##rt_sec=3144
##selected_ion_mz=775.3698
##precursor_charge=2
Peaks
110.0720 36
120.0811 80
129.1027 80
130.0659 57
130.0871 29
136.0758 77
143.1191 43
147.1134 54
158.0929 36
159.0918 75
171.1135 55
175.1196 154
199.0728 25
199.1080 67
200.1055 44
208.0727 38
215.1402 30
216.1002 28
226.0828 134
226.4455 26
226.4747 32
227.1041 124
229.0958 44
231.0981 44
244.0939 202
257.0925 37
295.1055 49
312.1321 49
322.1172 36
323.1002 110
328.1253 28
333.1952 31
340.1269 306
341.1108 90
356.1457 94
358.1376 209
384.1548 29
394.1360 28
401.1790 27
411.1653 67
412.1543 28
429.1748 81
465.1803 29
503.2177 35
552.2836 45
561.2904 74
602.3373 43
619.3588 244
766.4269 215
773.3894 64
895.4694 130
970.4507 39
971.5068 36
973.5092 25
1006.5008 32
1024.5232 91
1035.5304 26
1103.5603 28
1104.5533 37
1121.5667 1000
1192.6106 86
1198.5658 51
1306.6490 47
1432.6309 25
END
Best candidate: ENNAPEEFPSFIR
P(correct): 99%
PTMs: none; Chemical formula: C69H100N18O23; Calculated mass: 1548.7209 Da; Precursor error: +2.7 ppm; Backbone bonds with an ion: 8 of 12; Measured neutral mass: 1548.725 Da; Order taken from the database: E1-N2, P9-I12
Peaks accounted for: 120.08 [imm. F]; 158.09 [y1-17]; 175.12 [y1]; 199.11 [int. PE-28]; 216.10 [a2]; 226.08 [b2-18]; 227.10 [int. PE]; 229.10 [int. NN]; 244.09 [b2]; 340.13 [b3-18]; 341.11 [b3-17]; 356.15 [int. PEE]; 358.14 [b3]; 401.18 [a4]; 411.17 [b4-18]; 429.17 [b4]; 503.22 [int. PEEF]; 552.28 [y9-18^2+]; 561.29 [y9^2+]; 602.34 [y5-17]; 619.36 [y5]; 766.43 [y6]; 895.47 [y7]; 1006.50 [y8-18]; 1024.52 [y8]; 1103.56 [y9-18]; 1121.57 [y9]; 1192.61 [y10]; 1306.65 [y11]

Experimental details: The proteins were cleaved with trypsin. The spectra were recorded with HCD fragmentation.